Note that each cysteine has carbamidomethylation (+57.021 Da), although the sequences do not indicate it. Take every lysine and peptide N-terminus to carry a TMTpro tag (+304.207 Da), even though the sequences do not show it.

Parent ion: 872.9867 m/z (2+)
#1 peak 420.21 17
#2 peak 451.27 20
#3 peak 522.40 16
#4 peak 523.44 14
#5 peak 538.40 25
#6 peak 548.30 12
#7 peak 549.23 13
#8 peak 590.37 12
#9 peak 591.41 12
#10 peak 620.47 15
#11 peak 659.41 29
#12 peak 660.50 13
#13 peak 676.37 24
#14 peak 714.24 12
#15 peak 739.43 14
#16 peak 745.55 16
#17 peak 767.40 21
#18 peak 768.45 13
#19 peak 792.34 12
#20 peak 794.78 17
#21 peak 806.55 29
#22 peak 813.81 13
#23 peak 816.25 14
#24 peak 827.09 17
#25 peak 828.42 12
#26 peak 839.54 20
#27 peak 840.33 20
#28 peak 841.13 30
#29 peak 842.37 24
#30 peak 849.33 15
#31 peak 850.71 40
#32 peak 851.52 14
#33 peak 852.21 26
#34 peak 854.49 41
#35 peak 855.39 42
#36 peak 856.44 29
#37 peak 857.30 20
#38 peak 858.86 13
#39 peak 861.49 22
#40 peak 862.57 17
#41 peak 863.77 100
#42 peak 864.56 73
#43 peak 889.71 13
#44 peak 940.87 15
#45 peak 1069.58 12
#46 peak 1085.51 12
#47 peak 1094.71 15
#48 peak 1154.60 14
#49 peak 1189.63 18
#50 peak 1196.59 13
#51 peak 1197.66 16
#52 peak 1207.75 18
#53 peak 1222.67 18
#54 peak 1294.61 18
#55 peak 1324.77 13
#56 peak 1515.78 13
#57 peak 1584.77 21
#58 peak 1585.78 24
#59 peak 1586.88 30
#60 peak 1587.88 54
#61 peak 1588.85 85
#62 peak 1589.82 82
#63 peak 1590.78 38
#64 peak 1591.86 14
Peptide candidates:
#1 NQEETTSISK (prob. 0.95)
Modifications: only the fixed ones | Elemental formula: C61[13C]14H127N15[15N]4O27 | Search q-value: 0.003 | Protein: Breast cancer type 2 susceptibility protein (BRCA2, P51587) | Location: 863-872 | Species: Homo sapiens
Fragment ions: 420.21: y_5++; 451.27: y_1+; 538.40: y_2+; 659.41: b_3-NH3+; 660.50: b_3-NH3+ iso1; 676.37: b_3+; 839.54: y_5+; 863.77: parent-H2O++; 1069.58: y_7+; 1094.71: b_7+; 1189.63: b_8-H2O+; 1207.75: b_8+; 1294.61: b_9+

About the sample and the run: The sample analysed here came from Homo sapiens. Conditions of this sample: strain: HEK293A; material: cells; extract: streptavidin pulldown of biotinylated proteins; multiplexed conditions: Galphaq(Q209L)-TurboID, Galphaq(wild type)-TurboID, TurboID-CaaX control. The peptides come from proteins digested with trypsin. Mass spectrometer Orbitrap Fusion, fragmentation CID. The fragment scans are low resolution (about ±0.5 m/z).